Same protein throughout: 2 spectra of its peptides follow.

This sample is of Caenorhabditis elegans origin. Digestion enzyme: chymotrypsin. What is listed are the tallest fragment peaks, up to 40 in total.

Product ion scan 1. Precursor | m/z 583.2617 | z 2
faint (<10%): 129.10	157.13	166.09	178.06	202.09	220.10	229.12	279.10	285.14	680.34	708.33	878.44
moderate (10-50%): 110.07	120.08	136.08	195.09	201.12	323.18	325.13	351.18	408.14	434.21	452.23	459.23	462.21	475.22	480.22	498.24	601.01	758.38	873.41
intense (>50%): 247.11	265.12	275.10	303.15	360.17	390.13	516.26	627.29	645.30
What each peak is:
mz,ion
166.09,y1 +F
303.15,y2 +H
360.17,y3 +G
459.23,y4 +V
516.26,y5 +G
645.30,y6 +E
758.38,y7 +I
873.41,y8 +D
408.14,b3 +EYD
285.14,y2-H2O
627.29,y6-H2O
275.10,b2-H2O
390.13,b3-H2O
265.12,a2
195.09,internal GH
201.12,internal DI-CO
229.12,internal DI
279.10,internal YD
351.18,internal GVGH
110.07,Imm-H
120.08,Imm-F
136.08,Imm-Y
Peptide call: EYDIEGVGHF
Estimated confidence: secure
Other possibilities: none close

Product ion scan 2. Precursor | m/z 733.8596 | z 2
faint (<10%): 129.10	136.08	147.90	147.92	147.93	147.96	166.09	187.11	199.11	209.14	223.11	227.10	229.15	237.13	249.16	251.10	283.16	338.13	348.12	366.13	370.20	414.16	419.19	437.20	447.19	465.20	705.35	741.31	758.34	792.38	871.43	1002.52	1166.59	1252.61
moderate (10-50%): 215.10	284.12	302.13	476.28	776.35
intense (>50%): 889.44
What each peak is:
mz,ion
476.28,y4
705.35,y6 +ND
792.38,y7 +S
889.44,y8 +P
1002.52,y9 +I
1252.61,y11 +SY
215.10,b2 +VD
302.13,b3 +S
465.20,b4 +Y
871.43,y8-H2O
284.12,b3-H2O
447.19,b4-H2O
187.11,a2
437.20,a4
223.11,internal SY-CO
251.10,internal SY
348.12,internal DSY-H2O
366.13,internal DSY
414.16,internal PSND
136.08,Imm-Y
Peptide call: VDSYIPSNDTSRL
Estimated confidence: secure
Other possibilities: none close

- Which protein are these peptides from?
  phosphoglucomutase (alpha-D-glucose-1,6-bisphosphate-dependent) (pgm-1, Q21742).

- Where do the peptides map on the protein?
  EYDIEGVGHF (178-187), VDSYIPSNDTSRL (522-534).

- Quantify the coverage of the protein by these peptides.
  Out of 568 residues, 23; that is 4%.